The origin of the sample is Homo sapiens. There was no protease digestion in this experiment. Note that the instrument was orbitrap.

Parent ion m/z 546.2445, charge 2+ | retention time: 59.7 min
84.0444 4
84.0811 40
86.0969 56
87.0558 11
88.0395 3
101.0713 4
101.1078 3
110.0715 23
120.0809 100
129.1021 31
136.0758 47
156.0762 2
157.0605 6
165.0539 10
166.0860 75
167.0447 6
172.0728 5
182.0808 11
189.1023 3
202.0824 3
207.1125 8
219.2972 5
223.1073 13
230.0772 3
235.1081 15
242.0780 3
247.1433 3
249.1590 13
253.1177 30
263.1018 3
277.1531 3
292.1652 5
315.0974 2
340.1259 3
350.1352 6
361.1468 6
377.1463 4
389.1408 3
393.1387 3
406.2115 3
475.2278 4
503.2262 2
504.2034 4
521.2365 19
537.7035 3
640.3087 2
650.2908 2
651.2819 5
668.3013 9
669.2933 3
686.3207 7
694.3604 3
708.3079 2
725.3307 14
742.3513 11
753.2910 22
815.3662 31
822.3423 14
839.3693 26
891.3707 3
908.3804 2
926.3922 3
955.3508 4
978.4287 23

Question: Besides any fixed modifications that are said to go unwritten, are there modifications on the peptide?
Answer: No modification to report.

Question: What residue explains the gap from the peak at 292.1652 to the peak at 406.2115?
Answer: Measured gap 114.0463 versus residue mass 114.0429: a match to asparagine (N).

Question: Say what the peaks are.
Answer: 166.0860 y1 | 253.1177 y2 | 292.1652 b2 | 406.2115 b3 | 521.2365 b4 | 668.3013 b5 | 725.3307 b6 | 839.3693 b7 | 926.3922 b8 | 235.1081 y2-H2O | 350.1352 y3-NH3 | 503.2262 b4-H2O | 504.2034 b4-NH3 | 650.2908 b5-H2O | 651.2819 b5-NH3 | 708.3079 b6-NH3 | 822.3423 b7-NH3 | 908.3804 b8-H2O | 101.1078 a1 | 640.3087 a5 | 172.0728 internal GN | 202.0824 internal NS | 230.0772 internal ND | 263.1018 internal DF | 377.1463 internal NDF | 393.1387 internal YND | 84.0811 immonium K-NH3 | 87.0558 immonium N | 88.0395 immonium D | 120.0809 immonium F | 136.0758 immonium Y

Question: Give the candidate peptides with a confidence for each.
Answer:
- KYNDFGNSF (very strong, 99%)

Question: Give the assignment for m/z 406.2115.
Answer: m/z 406.2115 is due to b3, that is, the first 3 residues (KYN), charge 1+.

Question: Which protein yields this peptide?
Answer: Zinc finger protein 3 (ZNF3, P17036), residues 173 to 181.

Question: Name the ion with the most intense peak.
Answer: m/z 120.0809 is identified as immonium F, representing the immonium ion of phenylalanine.

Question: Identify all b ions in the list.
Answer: b2, b3, b4, b5, b6, b7 and b8.